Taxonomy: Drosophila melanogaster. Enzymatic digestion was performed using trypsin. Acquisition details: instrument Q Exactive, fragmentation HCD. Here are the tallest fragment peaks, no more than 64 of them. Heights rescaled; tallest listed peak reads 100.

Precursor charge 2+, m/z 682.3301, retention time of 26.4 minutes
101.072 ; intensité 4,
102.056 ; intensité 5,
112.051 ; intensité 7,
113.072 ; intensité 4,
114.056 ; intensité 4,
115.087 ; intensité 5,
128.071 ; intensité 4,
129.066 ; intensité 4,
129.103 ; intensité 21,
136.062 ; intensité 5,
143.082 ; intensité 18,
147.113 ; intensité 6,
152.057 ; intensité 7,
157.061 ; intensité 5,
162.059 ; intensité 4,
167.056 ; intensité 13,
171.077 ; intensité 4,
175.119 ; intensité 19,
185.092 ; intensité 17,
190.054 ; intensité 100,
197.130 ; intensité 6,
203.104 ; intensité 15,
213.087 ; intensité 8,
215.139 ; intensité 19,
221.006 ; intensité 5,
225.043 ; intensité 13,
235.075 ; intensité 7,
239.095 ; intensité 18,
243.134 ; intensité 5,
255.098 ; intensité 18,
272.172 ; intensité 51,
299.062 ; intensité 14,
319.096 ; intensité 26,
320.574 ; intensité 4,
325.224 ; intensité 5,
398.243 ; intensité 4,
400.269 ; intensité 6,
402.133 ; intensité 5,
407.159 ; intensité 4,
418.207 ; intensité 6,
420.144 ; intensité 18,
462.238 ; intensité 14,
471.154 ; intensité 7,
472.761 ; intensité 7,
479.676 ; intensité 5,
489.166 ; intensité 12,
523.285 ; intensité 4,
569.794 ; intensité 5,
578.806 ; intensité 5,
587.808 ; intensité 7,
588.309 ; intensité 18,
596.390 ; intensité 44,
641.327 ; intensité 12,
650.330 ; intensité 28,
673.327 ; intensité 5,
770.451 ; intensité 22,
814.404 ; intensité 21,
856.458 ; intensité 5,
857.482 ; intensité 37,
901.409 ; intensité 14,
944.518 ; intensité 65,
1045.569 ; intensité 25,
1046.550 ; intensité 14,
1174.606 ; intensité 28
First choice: [Acetyl]-M[Oxidation]ETSSSSPVKPR - near certain
Mods: acetylation on the N-terminus and oxidation on M1 | Explained intensity: 62% | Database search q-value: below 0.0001 | Observed mass: 1362.646 Da | Stretches of unproven order: P8-V9
Ions assigned:
101.072 ; intensité 4 ?,
102.056 ; intensité 5 imm(E),
112.051 ; intensité 7 ?,
113.072 ; intensité 4 ?,
114.056 ; intensité 4 ?,
115.087 ; intensité 5 ?,
128.071 ; intensité 4 ?,
129.066 ; intensité 4 ?,
129.103 ; intensité 21 ?,
136.062 ; intensité 5 ?,
143.082 ; intensité 18 ?,
147.113 ; intensité 6 ?,
152.057 ; intensité 7 ?,
157.061 ; intensité 5 ?,
162.059 ; intensité 4 a1,
167.056 ; intensité 13 ?,
171.077 ; intensité 4 ?,
175.119 ; intensité 19 y1,
185.092 ; intensité 17 int(SP),
190.054 ; intensité 100 b1,
197.130 ; intensité 6 int(PV),
203.104 ; intensité 15 ?,
213.087 ; intensité 8 ?,
215.139 ; intensité 19 ?,
221.006 ; intensité 5 ?,
225.043 ; intensité 13 ?,
235.075 ; intensité 7 ?,
239.095 ; intensité 18 ?,
243.134 ; intensité 5 ?,
255.098 ; intensité 18 b2-CH4SO,
272.172 ; intensité 51 y2,
299.062 ; intensité 14 ?,
319.096 ; intensité 26 b2,
320.574 ; intensité 4 ?,
325.224 ; intensité 5 int(PVK),
398.243 ; intensité 4 ?,
400.269 ; intensité 6 y3,
402.133 ; intensité 5 b3-H2O,
407.159 ; intensité 4 ?,
418.207 ; intensité 6 ?,
420.144 ; intensité 18 b3,
462.238 ; intensité 14 ?,
471.154 ; intensité 7 ?,
472.761 ; intensité 7 y9++,
479.676 ; intensité 5 ?,
489.166 ; intensité 12 b4-H2O,
523.285 ; intensité 4 y10++,
569.794 ; intensité 5 ?,
578.806 ; intensité 5 y11-H2O++,
587.808 ; intensité 7 y11++,
588.309 ; intensité 18 ?,
596.390 ; intensité 44 y5,
641.327 ; intensité 12 ?,
650.330 ; intensité 28 prec-CH4SO++,
673.327 ; intensité 5 prec-H2O++,
770.451 ; intensité 22 y7,
814.404 ; intensité 21 ?,
856.458 ; intensité 5 ?,
857.482 ; intensité 37 y8,
901.409 ; intensité 14 ?,
944.518 ; intensité 65 y9,
1045.569 ; intensité 25 y10,
1046.550 ; intensité 14 ?,
1174.606 ; intensité 28 y11